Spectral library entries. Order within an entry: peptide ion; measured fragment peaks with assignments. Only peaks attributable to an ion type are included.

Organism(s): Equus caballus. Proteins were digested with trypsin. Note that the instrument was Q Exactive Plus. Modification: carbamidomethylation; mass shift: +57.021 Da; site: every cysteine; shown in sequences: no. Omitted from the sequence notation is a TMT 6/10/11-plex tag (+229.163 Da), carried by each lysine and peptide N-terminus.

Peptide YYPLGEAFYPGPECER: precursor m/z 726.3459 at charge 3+
<peaks>
102.055 → 25 E immonium
120.081 → 100 F immonium
136.075 → 69 Y immonium
155.081 → 19 internal-PG
171.113 → 7 internal-LG
175.119 → 21 y_1
187.071 → 30 internal-GE
199.107 → 10 internal-PE-CO
227.102 → 10 internal-PE
230.170 → 52 cleaved tag
258.108 → 5 internal-GEA
284.124 → 8 internal-GPE
345.647 → 12 y_5²⁺
365.238 → 6 a_1
381.176 → 6 internal-PGPE
393.233 → 21 b_1
422.684 → 23 y_7²⁺
464.191 → 9 y_3
556.294 → 46 b_2
690.281 → 11 y_5
747.306 → 25 y_6
766.430 → 25 b_4
823.451 → 25 b_5
844.359 → 92 y_7
952.498 → 32 b_6
1007.412 → 7 y_8
1023.533 → 30 b_7
1170.597 → 12 b_8
</peaks>
Certainty: firm

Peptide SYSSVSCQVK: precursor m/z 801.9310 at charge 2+
<peaks>
101.071 → 3 Q immonium
133.043 → 3 C(cam) immonium
136.076 → 4 Y immonium
230.170 → 100 cleaved tag
289.097 → 4 internal-CQ
289.206 → 15 a_1
317.201 → 40 b_1
376.129 → 4 internal-SCQ
376.275 → 60 y_1
452.270 → 13 a_2
475.342 → 19 y_2
480.264 → 19 b_2
539.301 → 6 a_3
567.296 → 18 b_3
586.374 → 4 y_3-NH3
603.400 → 10 y_3
626.333 → 8 a_4
636.318 → 8 b_4-H2O
654.328 → 30 b_4
725.400 → 12 a_5
735.386 → 6 b_5-H2O
753.395 → 23 b_5
763.427 → 12 y_4
792.926 → 20 prec-H2O²⁺
840.428 → 15 b_6
850.463 → 25 y_5
949.532 → 8 y_6
972.461 → 5 a_7
982.449 → 3 b_7-H2O
1000.457 → 9 b_7
1036.568 → 11 y_7
1100.526 → 5 a_8
1123.593 → 13 y_8
1128.519 → 21 b_8
1199.588 → 3 a_9
1227.585 → 16 b_9
1286.650 → 9 y_9
</peaks>
Certainty: firm

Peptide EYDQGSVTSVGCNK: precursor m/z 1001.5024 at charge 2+
<peaks>
136.076 → 5 Y immonium
230.170 → 100 cleaved tag
331.219 → 11 a_1
359.213 → 32 b_1
376.274 → 21 y_1
490.319 → 9 y_2
494.282 → 6 a_2
522.277 → 8 b_2
637.302 → 53 b_3
650.350 → 6 y_3
707.369 → 29 y_4
765.361 → 6 b_4
806.435 → 8 y_5
822.386 → 9 b_5
881.421 → 10 a_6
893.473 → 6 y_6
909.415 → 12 b_6
980.486 → 6 a_7
992.497 → 10 prec-H2O²⁺
992.988 → 16 prec-NH3²⁺
994.512 → 15 y_7
1008.478 → 10 b_7
1196.556 → 9 b_9
1365.722 → 7 y_11
1643.767 → 9 y_13
</peaks>
Certainty: firm

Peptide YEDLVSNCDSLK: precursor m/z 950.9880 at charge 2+
<peaks>
133.043 → 3 C(cam) immonium
136.076 → 12 Y immonium
230.170 → 100 cleaved tag
365.239 → 7 a_1
376.275 → 40 y_1
393.231 → 13 b_1
489.360 → 9 y_2
494.282 → 6 a_2
522.275 → 11 b_2
576.391 → 34 y_3
637.302 → 63 b_3
691.422 → 3 y_4
750.385 → 28 b_4
849.454 → 19 b_5
936.487 → 5 b_6
941.981 → 5 prec-H2O²⁺
942.478 → 9 prec-NH3²⁺
965.486 → 6 y_6
1050.526 → 5 b_7
1052.522 → 23 y_7
1133.584 → 7 y_8-H2O
1151.603 → 6 y_8
1264.672 → 14 y_9
1325.590 → 12 b_9
1379.709 → 4 y_10
1412.620 → 3 b_10
</peaks>
Certainty: firm

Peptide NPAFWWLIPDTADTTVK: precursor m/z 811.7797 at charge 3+
<peaks>
120.081 → 11 F immonium
159.091 → 100 W immonium
185.092 → 6 internal-PD-CO
213.088 → 12 internal-PD
230.170 → 25 cleaved tag
296.122 → 3 internal-PDT-H2O
314.135 → 9 internal-PDT
344.213 → 13 b_1
373.165 → 4 internal-WW
376.275 → 31 y_1
475.344 → 15 y_2
484.308 → 3 a_3
500.197 → 5 internal-PDTAD
512.301 → 15 b_3
576.391 → 13 y_3
588.813 → 6 y_9²⁺
631.371 → 7 a_4
659.370 → 39 b_4
677.439 → 15 y_4
792.464 → 13 y_5
817.450 → 7 a_5
845.450 → 43 b_5
964.540 → 6 y_7
1031.531 → 25 b_6
1144.607 → 15 b_7
1158.611 → 3 y_9-H2O
1176.629 → 36 y_9
</peaks>
Certainty: firm

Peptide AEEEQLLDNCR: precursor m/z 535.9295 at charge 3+
<peaks>
101.071 → 27 Q immonium
102.055 → 35 E immonium
112.087 → 8 R-NH3 immonium
133.043 → 12 C(cam) immonium
158.092 → 10 y_1-NH3
175.119 → 41 y_1
230.170 → 100 cleaved tag
273.211 → 10 a_1
301.209 → 15 b_1
318.121 → 8 y_2-NH3
430.247 → 23 b_2
449.191 → 33 y_3
531.297 → 11 a_3
559.290 → 38 b_3
564.218 → 34 y_4
677.303 → 31 y_5
688.331 → 31 b_4
788.392 → 10 a_5
790.387 → 14 y_6
816.391 → 30 b_5
</peaks>
Certainty: firm